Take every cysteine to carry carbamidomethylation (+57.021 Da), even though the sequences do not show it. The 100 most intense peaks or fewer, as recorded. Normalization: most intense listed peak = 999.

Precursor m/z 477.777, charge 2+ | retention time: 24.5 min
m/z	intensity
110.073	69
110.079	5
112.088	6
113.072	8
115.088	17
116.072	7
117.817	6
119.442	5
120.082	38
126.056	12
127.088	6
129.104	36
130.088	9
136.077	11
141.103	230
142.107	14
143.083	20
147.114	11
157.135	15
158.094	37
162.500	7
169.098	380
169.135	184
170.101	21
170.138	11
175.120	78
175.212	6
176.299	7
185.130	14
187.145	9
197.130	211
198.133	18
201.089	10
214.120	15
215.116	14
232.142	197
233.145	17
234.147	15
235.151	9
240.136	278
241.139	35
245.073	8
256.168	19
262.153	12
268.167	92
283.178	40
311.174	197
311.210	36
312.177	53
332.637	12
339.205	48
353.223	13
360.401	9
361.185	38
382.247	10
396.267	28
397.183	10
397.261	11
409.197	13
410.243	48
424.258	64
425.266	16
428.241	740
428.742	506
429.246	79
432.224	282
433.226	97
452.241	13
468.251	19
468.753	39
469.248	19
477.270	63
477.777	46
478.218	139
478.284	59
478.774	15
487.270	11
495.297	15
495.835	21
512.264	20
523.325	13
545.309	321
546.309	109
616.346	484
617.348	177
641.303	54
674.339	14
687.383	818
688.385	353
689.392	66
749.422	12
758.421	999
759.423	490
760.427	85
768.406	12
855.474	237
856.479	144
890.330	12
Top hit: VPAAALAEGR
ID confidence: 99%
Not ruled out: -
PTMs: none
Elemental formula: C41H71N13O13
Monoisotopic mass: 953.5294 Da
Source protein: Perilipin-5 (PLIN5, Q00G26)
Residues: 339-348
Precursor neutral mass: 953.539 Da
Stretches of unproven order: none
Matched peaks: 112.088 (immonium R-NH3), 115.088 (int. AA-CO), 141.103 (int. PA-CO), 142.107 (int. PA-CO iso1), 143.083 (int. AA), 157.135 (int. AL-CO), 158.094 (y1-NH3), 169.098 (int. PA), 169.135 (a2), 170.101 (int. PA iso1), 170.138 (a2 iso1), 175.120 (y1), 185.130 (int. AL), 197.130 (b2), 198.133 (b2 iso1), 201.089 (int. AE), 214.120 (int. AAA), 215.116 (y2-NH3), 232.142 (y2), 233.145 (y2 iso1), 240.136 (int. PAA), 241.139 (int. PAA iso1), 256.168 (int. AAL), 268.167 (b3), 311.174 (int. PAAA), 311.210 (a4), 312.177 (int. PAAA iso1), 339.205 (b4), 361.185 (y3), 382.247 (a5), 410.243 (b5), 424.258 (int. PAAAL), 425.266 (int. PAAAL iso1), 428.241 (y9 2+), 428.742 (y9 2+ iso1), 429.246 (y9 2+ iso2), 432.224 (y4), 433.226 (y4 iso1), 477.777 (prec 2+), 495.297 (int. PAAALA), 523.325 (b6), 545.309 (y5), 546.309 (y5 iso1), 616.346 (y6), 617.348 (y6 iso1), 687.383 (y7), 688.385 (y7 iso1), 689.392 (y7 iso2), 758.421 (y8), 759.423 (y8 iso1), 760.427 (y8 iso2), 855.474 (y9), 856.479 (y9 iso1)

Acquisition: Sample from Homo sapiens. MS2 fragmentation method: HCD.